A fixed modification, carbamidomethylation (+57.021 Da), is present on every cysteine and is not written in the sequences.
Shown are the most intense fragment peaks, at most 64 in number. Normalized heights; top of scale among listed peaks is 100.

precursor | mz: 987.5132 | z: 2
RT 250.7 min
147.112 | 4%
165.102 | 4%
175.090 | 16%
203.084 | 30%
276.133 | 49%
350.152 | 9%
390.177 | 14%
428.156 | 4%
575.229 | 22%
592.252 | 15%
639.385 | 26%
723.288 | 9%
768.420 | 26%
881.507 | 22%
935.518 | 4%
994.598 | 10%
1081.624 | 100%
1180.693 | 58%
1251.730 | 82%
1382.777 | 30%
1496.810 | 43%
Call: AMFQNMAVSLIEHELIK - 99%
Modifications: none; Elemental formula: C88H144N22O25S2; Theoretical neutral mass: 1973.0114 Da; Share of listed intensity explained: 98%; Source protein: Large ribosomal subunit protein bL17 (rplQ, Q88QL0); Protein's organism: Pseudomonas putida; Neutral mass: 1973.012 Da; Stretches of unproven order: A1-M2, H13-I16
Assignments:
147.112: y(1)
639.385: y(5)
768.420: y(6)
881.507: y(7)
994.598: y(8)
1081.624: y(9)
1180.693: y(10)
1251.730: y(11)
1382.777: y(12)
1496.810: y(13)
203.084: b(2)
350.152: b(3)
592.252: b(5)
723.288: b(6)
575.229: b(5)-NH3
175.090: a(2)
276.133: internal FQ
390.177: internal FQN

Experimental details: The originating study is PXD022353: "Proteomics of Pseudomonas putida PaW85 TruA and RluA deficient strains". Sample species: Pseudomonas putida KT2440. The sample: strain: PaW85 (KT2440 isogenic); material: whole cells; genotype: truA deletion; medium: M9 glucose + casamino acids; time: mid-log phase. Proteins were cut into peptides with trypsin. MS/MS acquired on LTQ Orbitrap XL.